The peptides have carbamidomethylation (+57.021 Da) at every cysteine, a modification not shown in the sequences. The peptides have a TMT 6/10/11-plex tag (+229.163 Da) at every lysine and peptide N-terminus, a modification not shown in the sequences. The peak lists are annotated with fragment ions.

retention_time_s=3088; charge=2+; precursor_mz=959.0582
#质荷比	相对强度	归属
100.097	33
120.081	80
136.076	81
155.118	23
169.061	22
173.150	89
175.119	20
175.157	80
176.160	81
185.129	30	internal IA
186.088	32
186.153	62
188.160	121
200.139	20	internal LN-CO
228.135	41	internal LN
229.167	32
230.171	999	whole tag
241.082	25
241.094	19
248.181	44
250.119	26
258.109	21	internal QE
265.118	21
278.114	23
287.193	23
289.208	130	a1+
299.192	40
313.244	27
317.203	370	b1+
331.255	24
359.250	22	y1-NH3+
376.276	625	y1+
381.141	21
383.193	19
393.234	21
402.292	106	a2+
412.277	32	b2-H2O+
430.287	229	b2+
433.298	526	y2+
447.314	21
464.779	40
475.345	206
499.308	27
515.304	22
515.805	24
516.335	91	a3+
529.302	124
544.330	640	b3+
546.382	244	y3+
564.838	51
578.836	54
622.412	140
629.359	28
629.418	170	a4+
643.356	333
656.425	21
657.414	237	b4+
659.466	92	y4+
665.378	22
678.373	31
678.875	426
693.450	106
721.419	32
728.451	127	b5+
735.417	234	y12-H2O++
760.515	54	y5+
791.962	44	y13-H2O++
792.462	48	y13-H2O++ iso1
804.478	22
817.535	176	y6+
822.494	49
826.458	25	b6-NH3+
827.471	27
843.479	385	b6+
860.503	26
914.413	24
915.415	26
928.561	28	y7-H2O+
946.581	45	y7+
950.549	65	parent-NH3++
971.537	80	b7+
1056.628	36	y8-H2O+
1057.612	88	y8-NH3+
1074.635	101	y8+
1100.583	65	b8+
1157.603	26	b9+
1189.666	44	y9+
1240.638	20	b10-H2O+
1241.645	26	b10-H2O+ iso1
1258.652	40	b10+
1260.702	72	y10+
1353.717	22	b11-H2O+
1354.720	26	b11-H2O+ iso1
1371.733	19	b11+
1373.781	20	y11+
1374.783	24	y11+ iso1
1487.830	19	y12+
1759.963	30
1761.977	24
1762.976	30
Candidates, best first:
* SLNIADQEGTLLGK [99%]
Molecular formula: C78[13C]8H147N19[15N]2O27
Error: +1.8 ppm
Intensity explained: 68%
Bond coverage: 13 of 13
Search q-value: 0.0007
Protein: SURP and G-patch domain-containing protein 2 (Sugp2, Q8CH09)
Position in protein: 206-219
Species: Mus musculus

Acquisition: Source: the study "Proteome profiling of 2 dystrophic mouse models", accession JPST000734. Taxonomy: Mus musculus. Experimental condition: strain: C57BL/6 background; material: tibialis anterior muscle; health: mixed: healthy and Duchenne muscular dystrophy models; multiplexed genotypes: wild type, mdx, mdx52 (3 mice each); fraction: IEF fraction 42. Digestion enzyme: trypsin. The fragmentation method was HCD, and the measurements were made on Q Exactive.